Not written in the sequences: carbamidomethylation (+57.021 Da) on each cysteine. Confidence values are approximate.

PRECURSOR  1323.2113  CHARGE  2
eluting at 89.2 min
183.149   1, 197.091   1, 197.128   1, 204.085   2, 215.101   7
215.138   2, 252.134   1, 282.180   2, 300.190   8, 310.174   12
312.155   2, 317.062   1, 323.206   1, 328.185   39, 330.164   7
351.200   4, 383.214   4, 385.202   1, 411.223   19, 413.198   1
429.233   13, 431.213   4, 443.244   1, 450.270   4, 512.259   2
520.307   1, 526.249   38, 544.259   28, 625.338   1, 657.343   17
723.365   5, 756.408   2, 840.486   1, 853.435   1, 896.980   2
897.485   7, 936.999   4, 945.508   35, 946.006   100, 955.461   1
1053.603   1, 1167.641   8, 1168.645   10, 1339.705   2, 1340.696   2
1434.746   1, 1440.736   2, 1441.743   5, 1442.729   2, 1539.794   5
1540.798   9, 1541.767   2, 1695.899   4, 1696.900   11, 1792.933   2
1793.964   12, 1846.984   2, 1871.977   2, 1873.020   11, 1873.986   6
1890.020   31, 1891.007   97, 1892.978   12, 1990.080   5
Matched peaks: y(3) (383.214), y(4) (512.259), y(5) (625.338), y(9) (1053.603), y(10) (1167.641), y(12) (1339.705), y(13) (1440.736), y(14) (1539.794), y(16) (1695.899), y(17) (1792.933), y(17) 2+ (896.980), y(18) (1890.020), y(18) 2+ (945.508), b(2) (215.101), b(3) (328.185), b(4) (429.233), b(5) (544.259), b(6) (657.343), b(7) (756.408), y(18)-H2O (1871.977), y(18)-NH3 2+ (936.999), b(2)-H2O (197.091), b(3)-H2O (310.174), b(4)-H2O (411.223), b(5)-H2O (526.249), a(3) (300.190), internal VP (197.128), internal TI (215.138), internal PPG (252.134), internal ITD-H2O (312.155), internal ITD (330.164), internal VPPG (351.200), internal TITD (431.213), internal PPGVV (450.270), y(10) iso1 (1168.645), y(14) iso1 (1540.798)
Potential peptides:
  [Acetyl]-ATITDLVPPGVVTGDNLTTLLEHAR: 99%
Modified residues: acetylation on the N-terminus
Elemental formula: C116H193N31O39
Matched intensity: 53%
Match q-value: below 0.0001
Protein: Fructose-bisphosphate aldolase (PTTT1_LOCUS17934, A0A8J9S555)
Organism: Phaeodactylum tricornutum

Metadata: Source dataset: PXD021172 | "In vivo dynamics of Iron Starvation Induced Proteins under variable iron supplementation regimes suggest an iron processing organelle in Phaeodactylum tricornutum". The sample was obtained from Phaeodactylum tricornutum. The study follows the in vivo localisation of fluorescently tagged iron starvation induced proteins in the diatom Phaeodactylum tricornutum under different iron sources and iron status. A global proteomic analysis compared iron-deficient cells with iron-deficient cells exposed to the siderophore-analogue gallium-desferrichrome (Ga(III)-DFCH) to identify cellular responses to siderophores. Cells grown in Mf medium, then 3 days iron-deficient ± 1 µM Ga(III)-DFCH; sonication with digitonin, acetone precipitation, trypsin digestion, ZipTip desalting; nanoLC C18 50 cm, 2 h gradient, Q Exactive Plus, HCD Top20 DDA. Experimental condition: material: cells. Peptides were produced with trypsin as the protease. Instrument: Q Exactive Plus.